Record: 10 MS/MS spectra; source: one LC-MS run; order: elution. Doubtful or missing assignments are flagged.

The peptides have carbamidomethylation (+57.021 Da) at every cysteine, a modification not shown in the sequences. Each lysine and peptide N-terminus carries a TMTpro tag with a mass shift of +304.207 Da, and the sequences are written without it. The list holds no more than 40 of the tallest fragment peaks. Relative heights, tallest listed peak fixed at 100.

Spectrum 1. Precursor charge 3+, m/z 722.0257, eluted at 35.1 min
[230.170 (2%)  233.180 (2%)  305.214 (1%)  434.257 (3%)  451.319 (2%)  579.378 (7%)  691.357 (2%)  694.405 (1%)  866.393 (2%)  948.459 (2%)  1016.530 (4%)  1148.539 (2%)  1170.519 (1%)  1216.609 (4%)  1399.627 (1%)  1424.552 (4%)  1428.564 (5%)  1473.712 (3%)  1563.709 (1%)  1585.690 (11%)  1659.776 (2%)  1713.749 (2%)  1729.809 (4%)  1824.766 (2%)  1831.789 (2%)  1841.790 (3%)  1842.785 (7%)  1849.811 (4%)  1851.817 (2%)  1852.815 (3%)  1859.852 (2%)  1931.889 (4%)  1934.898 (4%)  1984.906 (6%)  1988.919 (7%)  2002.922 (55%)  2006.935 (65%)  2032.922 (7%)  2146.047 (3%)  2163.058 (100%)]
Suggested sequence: EAGEGAEAEGATADGAK with a sodium ion in place of a proton (+21.982 Da); the site is not settled
Confidence: 0.40
Precursor neutral mass: 2163.055 Da
Interpreted peaks: [(305.214, "cleaved tag"), (434.257, "b1+"), (451.319, "y1+"), (579.378, "y3+"), (691.357, "b4+"), (694.405, "y4+"), (948.459, "b7+"), (1170.519, "b9+"), (1216.609, "y10+"), (1399.627, "b12+"), (1473.712, "y13+"), (1585.690, "b14+"), (1659.776, "y15+"), (1713.749, "b16+")]

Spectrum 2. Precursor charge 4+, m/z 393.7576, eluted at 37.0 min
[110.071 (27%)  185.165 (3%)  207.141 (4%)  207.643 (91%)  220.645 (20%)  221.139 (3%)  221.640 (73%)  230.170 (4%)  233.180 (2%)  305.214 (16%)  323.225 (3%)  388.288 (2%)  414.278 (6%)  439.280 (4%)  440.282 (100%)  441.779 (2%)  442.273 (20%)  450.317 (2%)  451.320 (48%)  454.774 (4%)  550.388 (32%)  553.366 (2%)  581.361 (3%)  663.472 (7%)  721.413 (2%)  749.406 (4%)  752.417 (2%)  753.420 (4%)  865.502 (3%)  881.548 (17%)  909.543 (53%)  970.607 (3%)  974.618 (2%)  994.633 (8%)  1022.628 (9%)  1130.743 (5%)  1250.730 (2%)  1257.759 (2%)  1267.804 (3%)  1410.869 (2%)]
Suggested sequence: RELLALVK plus a sodium ion in place of a proton (+21.982 Da), site not determined
Confidence: 0.40
Precursor neutral mass: 1571.001 Da
Interpreted peaks: [(305.214, "cleaved tag"), (451.320, "y1+"), (550.388, "y2+"), (663.472, "y3+"), (881.548, "a5+"), (909.543, "b5+"), (994.633, "a6+"), (1022.628, "b6+")]

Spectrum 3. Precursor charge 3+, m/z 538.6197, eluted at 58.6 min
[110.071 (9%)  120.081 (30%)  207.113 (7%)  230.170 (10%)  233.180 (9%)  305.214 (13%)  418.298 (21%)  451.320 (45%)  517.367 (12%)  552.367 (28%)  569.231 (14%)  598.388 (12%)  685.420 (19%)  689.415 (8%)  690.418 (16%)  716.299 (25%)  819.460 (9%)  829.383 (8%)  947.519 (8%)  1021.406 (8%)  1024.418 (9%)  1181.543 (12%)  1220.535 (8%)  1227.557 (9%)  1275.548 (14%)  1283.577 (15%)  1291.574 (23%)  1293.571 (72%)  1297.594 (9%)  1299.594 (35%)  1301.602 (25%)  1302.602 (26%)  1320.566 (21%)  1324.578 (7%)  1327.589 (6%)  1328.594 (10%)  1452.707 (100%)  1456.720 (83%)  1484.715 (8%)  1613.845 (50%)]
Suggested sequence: not identified
Precursor neutral mass: 1612.837 Da

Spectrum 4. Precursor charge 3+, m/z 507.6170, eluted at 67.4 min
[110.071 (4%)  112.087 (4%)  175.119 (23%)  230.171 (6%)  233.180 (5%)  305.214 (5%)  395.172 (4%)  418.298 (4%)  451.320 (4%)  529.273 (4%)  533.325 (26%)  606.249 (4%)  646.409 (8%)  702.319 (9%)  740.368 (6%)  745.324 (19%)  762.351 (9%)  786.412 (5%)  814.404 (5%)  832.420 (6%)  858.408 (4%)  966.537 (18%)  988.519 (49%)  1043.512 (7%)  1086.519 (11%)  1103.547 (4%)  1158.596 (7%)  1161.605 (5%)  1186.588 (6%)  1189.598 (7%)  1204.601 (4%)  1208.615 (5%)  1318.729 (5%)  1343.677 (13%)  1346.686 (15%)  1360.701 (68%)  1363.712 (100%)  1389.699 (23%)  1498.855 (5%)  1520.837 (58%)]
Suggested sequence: unassigned
Precursor neutral mass: 1519.829 Da

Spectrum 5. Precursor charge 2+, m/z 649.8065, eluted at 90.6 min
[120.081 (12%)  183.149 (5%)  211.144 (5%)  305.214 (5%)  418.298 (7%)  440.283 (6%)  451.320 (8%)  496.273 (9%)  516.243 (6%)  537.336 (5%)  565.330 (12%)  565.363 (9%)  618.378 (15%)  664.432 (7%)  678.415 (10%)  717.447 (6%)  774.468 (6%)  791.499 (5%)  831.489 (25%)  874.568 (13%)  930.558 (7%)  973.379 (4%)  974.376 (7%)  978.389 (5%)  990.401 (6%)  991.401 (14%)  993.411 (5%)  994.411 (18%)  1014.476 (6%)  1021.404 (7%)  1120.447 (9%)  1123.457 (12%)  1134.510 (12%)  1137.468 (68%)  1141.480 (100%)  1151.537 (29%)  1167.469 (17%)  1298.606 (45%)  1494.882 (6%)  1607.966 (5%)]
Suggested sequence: MMSETLNF + a sodium ion in place of a proton (+21.982 Da) (site open)
Confidence: 0.40
Precursor neutral mass: 1297.598 Da
Interpreted peaks: [(120.081, "imm F"), (305.214, "cleaved tag"), (1298.606, "p+")]

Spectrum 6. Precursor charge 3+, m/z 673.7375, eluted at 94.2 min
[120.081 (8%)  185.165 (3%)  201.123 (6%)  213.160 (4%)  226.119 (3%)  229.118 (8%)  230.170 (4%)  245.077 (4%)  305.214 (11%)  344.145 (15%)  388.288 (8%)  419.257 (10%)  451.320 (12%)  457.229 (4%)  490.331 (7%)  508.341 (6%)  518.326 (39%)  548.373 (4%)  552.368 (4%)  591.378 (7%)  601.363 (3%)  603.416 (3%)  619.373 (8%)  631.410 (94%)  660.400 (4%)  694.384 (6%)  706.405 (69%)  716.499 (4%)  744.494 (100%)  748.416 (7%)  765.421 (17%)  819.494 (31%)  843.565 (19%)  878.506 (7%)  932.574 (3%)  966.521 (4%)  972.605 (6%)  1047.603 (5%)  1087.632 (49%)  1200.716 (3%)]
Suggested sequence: NVLIVEDIIDT[-18.0106]GK
Confidence: 0.80
Other candidates: NVLIVEDIID[-18.0106]TGK - 0.05
Precursor neutral mass: 2018.191 Da
Interpreted peaks (first sequence): [(185.165, "int. VL-CO"), (201.123, "int. VE-CO"), (213.160, "int. VL"), (229.118, "int. VE"), (245.077, "int. ED"), (305.214, "cleaved tag"), (344.145, "int. VED"), (419.257, "b1+"), (451.320, "y1+"), (457.229, "int. IVED"), (490.331, "a2+"), (508.341, "y2+"), (518.326, "b2+"), (591.378, "y3+"), (603.416, "a3+"), (631.410, "b3+"), (706.405, "y4+"), (716.499, "a4+"), (744.494, "b4+"), (819.494, "y5+"), (843.565, "b5+"), (932.574, "y6+"), (972.605, "b6+"), (1047.603, "y7+"), (1087.632, "b7+"), (1200.716, "b8+")]

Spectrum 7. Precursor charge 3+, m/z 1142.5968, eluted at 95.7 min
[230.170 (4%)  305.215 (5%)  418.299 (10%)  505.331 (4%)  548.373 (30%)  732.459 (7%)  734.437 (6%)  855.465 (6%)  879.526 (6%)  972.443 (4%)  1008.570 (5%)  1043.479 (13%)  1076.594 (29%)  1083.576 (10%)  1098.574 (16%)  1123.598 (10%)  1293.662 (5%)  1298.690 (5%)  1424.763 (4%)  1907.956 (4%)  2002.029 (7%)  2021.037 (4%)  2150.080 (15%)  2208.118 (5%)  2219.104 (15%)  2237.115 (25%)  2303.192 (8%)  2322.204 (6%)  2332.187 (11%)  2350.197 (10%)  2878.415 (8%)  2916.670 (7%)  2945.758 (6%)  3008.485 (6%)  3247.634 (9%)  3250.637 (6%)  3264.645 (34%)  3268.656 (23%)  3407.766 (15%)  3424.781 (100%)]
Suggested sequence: unassigned
Precursor neutral mass: 3424.769 Da

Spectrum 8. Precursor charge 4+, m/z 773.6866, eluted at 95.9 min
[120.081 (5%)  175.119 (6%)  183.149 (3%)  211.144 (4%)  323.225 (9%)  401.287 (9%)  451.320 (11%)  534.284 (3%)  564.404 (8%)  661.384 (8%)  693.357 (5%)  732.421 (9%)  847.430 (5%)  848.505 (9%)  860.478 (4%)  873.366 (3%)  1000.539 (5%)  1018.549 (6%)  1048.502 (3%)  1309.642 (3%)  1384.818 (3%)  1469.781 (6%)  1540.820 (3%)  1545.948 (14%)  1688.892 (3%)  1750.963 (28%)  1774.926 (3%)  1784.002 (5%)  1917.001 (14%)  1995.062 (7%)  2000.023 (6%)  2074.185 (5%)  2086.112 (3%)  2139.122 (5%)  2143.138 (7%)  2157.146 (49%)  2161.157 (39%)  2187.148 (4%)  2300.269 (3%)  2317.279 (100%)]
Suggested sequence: GIEGAQASPLIPGAGEIINADNIIK with a sodium ion in place of a proton (+21.982 Da); the site is not settled
Confidence: 0.40
Precursor neutral mass: 3090.717 Da
Interpreted peaks: [(451.320, "y1+"), (564.404, "y2+"), (661.384, "b4+"), (732.421, "b5+"), (860.478, "b6+"), (1000.539, "b8-H2O+"), (1018.549, "b8+"), (1750.963, "y14+"), (1774.926, "b16+"), (2074.185, "y17+")]

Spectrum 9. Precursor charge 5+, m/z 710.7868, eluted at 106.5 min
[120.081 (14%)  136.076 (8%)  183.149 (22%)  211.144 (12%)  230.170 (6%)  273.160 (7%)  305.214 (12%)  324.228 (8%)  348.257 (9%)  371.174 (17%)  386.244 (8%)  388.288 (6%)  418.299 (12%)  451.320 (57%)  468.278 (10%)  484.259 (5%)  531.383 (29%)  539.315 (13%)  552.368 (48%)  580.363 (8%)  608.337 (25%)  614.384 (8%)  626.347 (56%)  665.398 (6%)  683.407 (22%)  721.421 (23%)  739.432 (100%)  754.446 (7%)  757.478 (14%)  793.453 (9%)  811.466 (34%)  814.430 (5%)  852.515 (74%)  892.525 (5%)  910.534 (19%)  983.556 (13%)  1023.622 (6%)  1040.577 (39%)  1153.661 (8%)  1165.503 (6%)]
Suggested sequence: YASILMGISN[+0.9840]GVGTLSGMVCPLIVGAMTK
Confidence: 0.75
Other candidates: YASILMGISNGVGTLSGMVCPIIVGAMTK picked at isotope +1 - 0.10
Precursor neutral mass: 3548.898 Da
Interpreted peaks (first sequence): [(136.076, "imm Y"), (183.149, "int. PL-CO"), (211.144, "int. PL"), (305.214, "cleaved tag"), (324.228, "int. PLI"), (371.174, "int. CPL"), (451.320, "y1+"), (468.278, "b1+"), (484.259, "int. CPLI"), (539.315, "b2+"), (552.368, "y2+"), (608.337, "b3-H2O+"), (626.347, "b3+"), (665.398, "y3-H2O+"), (683.407, "y3+"), (721.421, "b4-H2O+"), (739.432, "b4+"), (754.446, "y4+"), (793.453, "y5-H2O+"), (811.466, "y5+"), (852.515, "b5+"), (892.525, "y6-H2O+"), (910.534, "y6+"), (983.556, "b6+"), (1023.622, "y7+"), (1040.577, "b7+"), (1153.661, "b8+")]

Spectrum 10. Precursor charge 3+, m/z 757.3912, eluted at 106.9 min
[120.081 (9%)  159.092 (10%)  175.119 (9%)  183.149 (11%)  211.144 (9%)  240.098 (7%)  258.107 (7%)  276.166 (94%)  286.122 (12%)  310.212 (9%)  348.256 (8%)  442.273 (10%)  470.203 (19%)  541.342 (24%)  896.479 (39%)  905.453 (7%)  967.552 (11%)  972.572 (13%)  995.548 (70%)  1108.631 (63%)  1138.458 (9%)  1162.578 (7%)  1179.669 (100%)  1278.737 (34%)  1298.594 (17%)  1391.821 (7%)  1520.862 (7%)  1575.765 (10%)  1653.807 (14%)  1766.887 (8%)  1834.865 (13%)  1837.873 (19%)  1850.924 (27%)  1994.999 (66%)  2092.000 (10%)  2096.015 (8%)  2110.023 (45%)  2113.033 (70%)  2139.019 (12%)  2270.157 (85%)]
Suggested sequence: DGLNEAWADLLELIDTR, carrying a sodium ion in place of a proton (+21.982 Da) at an undetermined site
Confidence: 0.30
Precursor neutral mass: 2269.152 Da
Interpreted peaks: [(159.092, "imm W"), (175.119, "y1+"), (276.166, "y2+"), (972.572, "y8+"), (1298.594, "b9+"), (1653.807, "b12+"), (1766.887, "b13+"), (1850.924, "y16+"), (1994.999, "b15+"), (2270.157, "p+")]

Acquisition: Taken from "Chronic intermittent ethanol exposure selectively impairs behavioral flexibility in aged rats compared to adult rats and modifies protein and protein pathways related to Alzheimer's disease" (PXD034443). The sample under study is from Rattus norvegicus. Experimental condition: material: hippocampus; time: aged (70 weeks old at start); tmt mix: ethanol gavage and water gavage rats; fraction: 2. Proteins were subjected to digestion with trypsin. Instrument used: Q Exactive HF.